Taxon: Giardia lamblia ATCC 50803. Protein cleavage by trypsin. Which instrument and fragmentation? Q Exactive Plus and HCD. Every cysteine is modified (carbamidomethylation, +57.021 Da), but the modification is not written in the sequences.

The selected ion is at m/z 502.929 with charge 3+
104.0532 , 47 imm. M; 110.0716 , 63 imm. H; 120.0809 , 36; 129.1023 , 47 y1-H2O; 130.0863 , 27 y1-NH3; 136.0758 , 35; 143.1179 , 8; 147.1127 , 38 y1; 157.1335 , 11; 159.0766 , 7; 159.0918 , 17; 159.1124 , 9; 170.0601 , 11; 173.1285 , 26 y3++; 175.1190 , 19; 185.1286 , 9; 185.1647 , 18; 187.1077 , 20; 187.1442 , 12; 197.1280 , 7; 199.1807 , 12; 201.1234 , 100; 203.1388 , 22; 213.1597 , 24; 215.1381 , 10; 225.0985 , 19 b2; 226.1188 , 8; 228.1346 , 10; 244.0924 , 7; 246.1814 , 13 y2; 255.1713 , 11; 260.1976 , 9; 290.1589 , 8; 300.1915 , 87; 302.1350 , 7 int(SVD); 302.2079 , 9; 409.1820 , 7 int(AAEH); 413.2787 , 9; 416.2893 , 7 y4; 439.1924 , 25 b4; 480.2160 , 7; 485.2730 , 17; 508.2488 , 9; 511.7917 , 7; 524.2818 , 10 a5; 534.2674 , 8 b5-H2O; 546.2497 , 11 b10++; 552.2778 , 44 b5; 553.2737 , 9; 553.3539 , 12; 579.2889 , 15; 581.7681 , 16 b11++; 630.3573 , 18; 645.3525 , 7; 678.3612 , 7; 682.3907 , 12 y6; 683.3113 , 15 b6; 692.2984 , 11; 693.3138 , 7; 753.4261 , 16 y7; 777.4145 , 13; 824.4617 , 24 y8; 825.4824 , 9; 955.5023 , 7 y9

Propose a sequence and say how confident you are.
HSVDIMAAEHAVVK
Confidence: near certain

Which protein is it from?
Ankyrin repeat protein 1 (GL50803_0014859, A8B5K6, Giardia intestinalis), residues 401 to 414.

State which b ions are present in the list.
b2, b4, b5, b6, b10 and b11.

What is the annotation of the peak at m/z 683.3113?
The peak at m/z 683.3113 belongs to b6, i.e. the first 6 residues (HSVDIM), charge 1+.

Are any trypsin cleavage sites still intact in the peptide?
None.